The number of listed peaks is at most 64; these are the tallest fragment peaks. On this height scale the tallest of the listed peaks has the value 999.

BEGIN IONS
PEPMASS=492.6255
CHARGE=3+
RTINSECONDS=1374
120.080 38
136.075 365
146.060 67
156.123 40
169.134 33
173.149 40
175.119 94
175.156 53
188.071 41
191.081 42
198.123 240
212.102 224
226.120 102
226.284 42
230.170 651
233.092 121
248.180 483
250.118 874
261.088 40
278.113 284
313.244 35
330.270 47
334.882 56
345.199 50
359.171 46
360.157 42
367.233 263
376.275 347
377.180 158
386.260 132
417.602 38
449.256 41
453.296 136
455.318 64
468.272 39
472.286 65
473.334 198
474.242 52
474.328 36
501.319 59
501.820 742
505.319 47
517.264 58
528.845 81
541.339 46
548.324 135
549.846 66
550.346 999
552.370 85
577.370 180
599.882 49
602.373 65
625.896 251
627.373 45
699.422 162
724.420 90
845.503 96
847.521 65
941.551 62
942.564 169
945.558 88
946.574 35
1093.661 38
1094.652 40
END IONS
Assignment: NYVPPK(tmt)GDK(tmt), secure
Modifications: a TMT 6/10/11-plex tag on K6 and a TMT 6/10/11-plex tag on K9
Elemental formula: C62[13C]8H112N14[15N]2O18
Organism: Homo sapiens
Explained peaks: 136.075 (imm. Y) | 230.170 (cleaved tag) | 250.118 (a2) | 261.088 (b2-NH3) | 278.113 (b2) | 359.171 (b3-H2O) | 360.157 (b3-NH3) | 367.233 (y6 3+) | 376.275 (y1) | 377.180 (b3) | 453.296 (y4 2+) | 455.318 (internal-PK(tmt)) | 501.820 (y5 2+) | 541.339 (y6-H2O 2+) | 548.324 (y3) | 550.346 (y6 2+) | 552.370 (internal-PPK(tmt)) | 599.882 (y7 2+) | 724.420 (internal-PPK(tmt)GD)

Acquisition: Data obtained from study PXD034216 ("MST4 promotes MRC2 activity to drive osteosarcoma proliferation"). The sample material stems from Homo sapiens. Sample conditions: strain: SaOS-2; material: osteosarcoma cells; tmt mix: MST4 overexpression and empty vector control, three replicates each. The proteins were cleaved with trypsin. Instrument used: Orbitrap Fusion. Fragmentation used: HCD.